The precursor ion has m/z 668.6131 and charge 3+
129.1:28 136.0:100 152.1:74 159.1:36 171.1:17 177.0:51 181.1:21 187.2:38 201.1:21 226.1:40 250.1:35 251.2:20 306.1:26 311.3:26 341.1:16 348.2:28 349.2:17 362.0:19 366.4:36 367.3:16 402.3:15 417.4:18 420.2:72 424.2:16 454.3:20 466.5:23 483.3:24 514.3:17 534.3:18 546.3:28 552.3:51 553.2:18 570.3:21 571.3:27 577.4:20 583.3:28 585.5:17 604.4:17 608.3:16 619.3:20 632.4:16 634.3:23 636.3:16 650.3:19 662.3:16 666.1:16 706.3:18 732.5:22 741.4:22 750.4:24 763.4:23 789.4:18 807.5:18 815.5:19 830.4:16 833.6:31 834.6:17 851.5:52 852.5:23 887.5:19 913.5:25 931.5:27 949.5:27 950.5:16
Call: KPASVS(+79.97)PTTPTS(+79.97)PTEGEAS
Chance of being right: 45%
Also possible: KPASVSPTT(+79.97)PTS(+79.97)PTEGEAS (confidence 10%); KPASVS(+79.97)PTTPT(+79.97)SPTEGEAS (confidence 10%); KPASVSPT(+79.97)TPTS(+79.97)PTEGEAS (confidence 5%)
Too few site-determining ions to place the modification firmly.
Ions assigned (top candidate): 177.0 (y2) | 226.1 (b2) | 306.1 (y3) | 483.3 (b5) | 552.3 (b6-H3PO4) | 553.2 (b6-H3PO4 M+1) | 636.3 (precursor-H3PO4+++) | 650.3 (b6) | 706.3 (b13++) | 750.4 (b8-H3PO4) | 851.5 (b9-H3PO4) | 852.5 (b9-H3PO4 M+1) | 949.5 (b9) | 950.5 (b9 M+1)

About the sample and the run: Sample organism: Mus musculus. Measured on Orbitrap Fusion Lumos. Fragment tolerance: 0.5 m/z.